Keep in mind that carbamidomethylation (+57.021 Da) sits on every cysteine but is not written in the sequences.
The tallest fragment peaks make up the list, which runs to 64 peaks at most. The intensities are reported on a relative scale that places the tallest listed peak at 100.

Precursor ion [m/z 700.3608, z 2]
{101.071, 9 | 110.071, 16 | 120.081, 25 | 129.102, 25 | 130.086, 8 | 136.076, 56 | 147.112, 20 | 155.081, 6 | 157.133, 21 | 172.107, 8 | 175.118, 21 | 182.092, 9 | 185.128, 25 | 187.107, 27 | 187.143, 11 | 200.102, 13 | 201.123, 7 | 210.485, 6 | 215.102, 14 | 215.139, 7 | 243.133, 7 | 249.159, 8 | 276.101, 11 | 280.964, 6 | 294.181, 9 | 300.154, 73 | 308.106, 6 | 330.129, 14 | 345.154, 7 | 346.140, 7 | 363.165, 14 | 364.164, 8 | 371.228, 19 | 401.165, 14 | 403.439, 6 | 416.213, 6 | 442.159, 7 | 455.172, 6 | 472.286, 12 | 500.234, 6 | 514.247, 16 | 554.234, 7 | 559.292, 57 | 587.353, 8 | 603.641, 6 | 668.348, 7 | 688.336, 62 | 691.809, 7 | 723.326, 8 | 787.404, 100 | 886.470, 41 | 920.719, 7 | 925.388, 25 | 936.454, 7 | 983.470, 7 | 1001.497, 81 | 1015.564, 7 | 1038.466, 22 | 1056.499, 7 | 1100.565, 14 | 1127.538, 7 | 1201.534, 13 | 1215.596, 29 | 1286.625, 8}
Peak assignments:
| m/z | ion |
|---|---|
| 175.118 | y1 +R |
| 559.292 | y5 |
| 688.336 | y6 +E |
| 787.404 | y7 +V |
| 886.470 | y8 +V |
| 1001.497 | y9 +D |
| 1100.565 | y10 +V |
| 1215.596 | y11 +D |
| 1286.625 | y12 +A |
| 185.128 | b2 +LA |
| 300.154 | b3 +D |
| 514.247 | b5 +VD |
| 157.133 | a2 |
| 172.107 | internal-QA-28 |
| 187.107 | internal-DV-28 |
| 200.102 | internal-QA |
| 215.102 | internal-DV |
| 330.129 | internal-DVD |
| 401.165 | internal-ADVD |
| 101.071 | immonium Q |
Likeliest peptide: LADVDVVEGQQAR
Confidence in the match: confident
Chemical formula: C58H98N18O22 | Monoisotopic mass: 1398.7103 Da | Precursor mass error: -2.3 ppm | Explained intensity: 57% | Protein: Titin-like isoform X8 (LOC116288075, A0A6P8H5C3) | Location: 12407-12419 | Observed mass: 1398.707 Da | Residues the ladder does not order: G9-A12

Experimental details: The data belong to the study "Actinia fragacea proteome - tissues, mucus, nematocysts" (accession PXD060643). Sample organism: Actinia fragacea. Experimental condition: material: nematocysts; extract: SDT buffer protein extract, trypsin digest. enzyme=trypsin. Tandem mass spectra were obtained on Q Exactive HF.